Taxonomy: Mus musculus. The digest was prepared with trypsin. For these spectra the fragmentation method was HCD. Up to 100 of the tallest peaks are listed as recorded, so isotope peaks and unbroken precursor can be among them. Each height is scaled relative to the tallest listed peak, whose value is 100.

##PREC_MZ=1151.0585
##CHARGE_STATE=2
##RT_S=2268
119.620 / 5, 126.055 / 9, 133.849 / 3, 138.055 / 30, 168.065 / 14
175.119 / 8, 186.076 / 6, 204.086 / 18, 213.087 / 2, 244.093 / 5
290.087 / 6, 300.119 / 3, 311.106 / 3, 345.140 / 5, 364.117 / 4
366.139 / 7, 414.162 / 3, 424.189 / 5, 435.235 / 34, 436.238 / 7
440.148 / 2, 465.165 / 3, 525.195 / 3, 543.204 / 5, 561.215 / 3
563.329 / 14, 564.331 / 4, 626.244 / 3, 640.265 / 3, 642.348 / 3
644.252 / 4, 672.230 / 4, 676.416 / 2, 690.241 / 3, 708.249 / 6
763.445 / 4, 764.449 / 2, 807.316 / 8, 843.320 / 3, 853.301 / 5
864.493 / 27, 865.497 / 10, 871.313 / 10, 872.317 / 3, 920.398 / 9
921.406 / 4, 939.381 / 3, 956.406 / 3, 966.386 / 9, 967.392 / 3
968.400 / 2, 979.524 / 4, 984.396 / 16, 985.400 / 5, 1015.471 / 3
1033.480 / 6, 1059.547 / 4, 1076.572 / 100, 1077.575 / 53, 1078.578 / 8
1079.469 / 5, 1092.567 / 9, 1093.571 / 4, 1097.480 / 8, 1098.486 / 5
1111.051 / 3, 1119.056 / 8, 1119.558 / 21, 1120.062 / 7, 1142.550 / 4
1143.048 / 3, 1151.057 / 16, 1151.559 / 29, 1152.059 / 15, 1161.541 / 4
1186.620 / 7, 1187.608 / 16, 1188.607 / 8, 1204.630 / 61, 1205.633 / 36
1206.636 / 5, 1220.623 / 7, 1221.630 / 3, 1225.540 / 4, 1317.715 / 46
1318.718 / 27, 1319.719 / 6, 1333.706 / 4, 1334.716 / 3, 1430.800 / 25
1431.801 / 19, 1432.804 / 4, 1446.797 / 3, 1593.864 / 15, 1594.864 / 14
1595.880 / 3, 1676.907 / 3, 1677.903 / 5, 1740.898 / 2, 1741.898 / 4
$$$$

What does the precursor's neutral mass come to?
(m/z − 1.00728) × 2 = 2300.102 Da.

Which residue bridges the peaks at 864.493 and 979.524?
The peaks are 115.031 apart, matching aspartate (D) with residue mass 115.027.

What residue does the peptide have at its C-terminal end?
Arginine, R.

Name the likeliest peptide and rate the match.
- GGETSEM[Oxidation]YLIQPDTSIKPYR - secure, 99%

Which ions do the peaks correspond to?
y1 at 175.12 | internal-PD at 213.09 | b3 at 244.09 | internal-M[Oxidation]Y at 311.11 | b4 at 345.14 | internal-SEM[Oxidation] at 364.12 | b5-H2O at 414.16 | internal-M[Oxidation]YL at 424.19 | y3 at 435.24 | y3 M+1 at 436.24 | internal-EM[Oxidation]Y at 440.15 | internal-TSEM[Oxidation] at 465.17 | b6-H2O at 543.20 | b6 at 561.22 | y4 at 563.33 | y4 M+1 at 564.33 | internal-PDTSIK at 642.35 | b7-CH4SO at 644.25 | y5 at 676.42 | b7-H2O at 690.24 | b7 at 708.25 | y6 at 763.45 | y6 M+1 at 764.45 | b8-CH4SO at 807.32 | a8 at 843.32 | b8-H2O at 853.30 | y7 at 864.49 | y7 M+1 at 865.50 | b8 at 871.31 | b8 M+1 at 872.32 | b9-CH4SO at 920.40 | b9-CH4SO M+1 at 921.41 | a9 at 956.41 | b9-H2O at 966.39 | b9-H2O M+1 at 967.39 | b9-H2O M+2 at 968.40 | y8 at 979.52 | b9 at 984.40 | b9 M+1 at 985.40 | b10-CH4SO at 1033.48 | y9-NH3 at 1059.55 | y9 at 1076.57 | y9 M+1 at 1077.58 | y9 M+2 at 1078.58 | b10-H2O at 1079.47 | b10 at 1097.48 | b10 M+1 at 1098.49 | precursor-CH4SO^2 at 1119.06 | precursor-CH4SO^2 M+1 at 1119.56 | precursor-CH4SO^2 M+2 at 1120.06 | precursor-NH3^2 at 1142.55 | precursor-NH3^2 M+1 at 1143.05 | precursor^2 at 1151.06 | precursor^2 M+1 at 1151.56 | precursor^2 M+2 at 1152.06 | b11-CH4SO at 1161.54 | y10-H2O at 1186.62 | y10-NH3 at 1187.61 | y10-NH3 M+1 at 1188.61 | y10 at 1204.63 | y10 M+1 at 1205.63 | y10 M+2 at 1206.64 | b11 at 1225.54 | y11 at 1317.72 | y11 M+1 at 1318.72 | y11 M+2 at 1319.72 | y12 at 1430.80 | y12 M+1 at 1431.80 | y12 M+2 at 1432.80 | y13 at 1593.86 | y13 M+1 at 1594.86 | y13 M+2 at 1595.88 | y14-CH4SO at 1676.91 | y14-CH4SO M+1 at 1677.90 | y14 at 1740.90 | y14 M+1 at 1741.90

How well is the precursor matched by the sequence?
The calculated m/z comes out at 1151.0570, for an error of +1.3 ppm.